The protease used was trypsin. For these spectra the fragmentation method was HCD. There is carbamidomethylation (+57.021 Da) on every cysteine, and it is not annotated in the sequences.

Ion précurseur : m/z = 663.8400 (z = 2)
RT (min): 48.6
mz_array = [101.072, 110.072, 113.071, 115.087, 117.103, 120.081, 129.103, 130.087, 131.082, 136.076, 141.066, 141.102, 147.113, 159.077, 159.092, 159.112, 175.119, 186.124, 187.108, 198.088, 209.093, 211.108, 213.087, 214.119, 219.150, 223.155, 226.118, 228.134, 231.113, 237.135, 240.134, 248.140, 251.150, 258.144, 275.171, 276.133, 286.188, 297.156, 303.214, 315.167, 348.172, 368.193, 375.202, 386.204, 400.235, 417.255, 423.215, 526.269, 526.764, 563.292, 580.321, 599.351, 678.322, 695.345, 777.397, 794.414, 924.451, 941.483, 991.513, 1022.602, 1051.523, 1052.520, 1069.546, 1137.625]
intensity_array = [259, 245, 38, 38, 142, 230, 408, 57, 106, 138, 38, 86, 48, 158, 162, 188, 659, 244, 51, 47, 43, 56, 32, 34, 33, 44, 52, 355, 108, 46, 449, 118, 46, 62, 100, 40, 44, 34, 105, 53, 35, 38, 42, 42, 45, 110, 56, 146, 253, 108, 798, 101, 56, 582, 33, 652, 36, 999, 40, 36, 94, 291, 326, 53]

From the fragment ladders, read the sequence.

The precursor, m/z 663.8400 with charge state 2+, has neutral mass 1325.665 Da.

y series read C-terminus first; origin at water plus a proton (19.018):
y1 175.119: +156.101 = R
y2 303.214: +128.095 = K
y3 417.255: +114.041 = N
y4 580.321: +163.066 = Y
y5 695.345: +115.024 = D
y6 794.414: +99.069 = V
y7 941.483: +147.069 = F
y8 1069.546: +128.063 = Q
Last y -> MH+ (whole peptide): 257.13 = a gap, perhaps A + W, or E + K

Here is the b series, read from the N-terminus and starting from a proton (1.007):
b2 159.077: +158.070 = a gap, perhaps A + S, or G + T
b3 258.144: +99.067 = V
b4 386.204: +128.060 = Q

These steps get as far as <gap 158.070>VQFVDYNKR, leaving the gaps open.

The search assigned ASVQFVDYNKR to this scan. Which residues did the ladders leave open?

158.070: AS, 158.069 by calculation
The whole peptide comes to 1325.673 Da, against 1325.665 measured.

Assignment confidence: 90%
Fragment annotation:
y1	175.119
y2	303.214
y3	417.255
y4	580.321
y5	695.345
y5^2	348.172
y6	794.414
y7	941.483
y8	1069.546
b2	159.077
b3	258.144
b4	386.204
y2-NH3	286.188
y3-NH3	400.235
y4-NH3	563.292
y5-NH3	678.322
y6-NH3	777.397
y7-NH3	924.451
y8-H2O	1051.523
y8-NH3	1052.520
y8-H2O^2	526.269
y8-NH3^2	526.764
b2-H2O	141.066
b3-H2O	240.134
b4-H2O	368.193
a2	131.082
internal SV-CO	159.112
internal SV	187.108
internal VQ	228.134
internal QF-CO	248.140
internal QF	276.133
internal SVQ-H2O	297.156
internal SVQ	315.167
internal VQF	375.202
imm Q	101.072
imm F	120.081
imm Y	136.076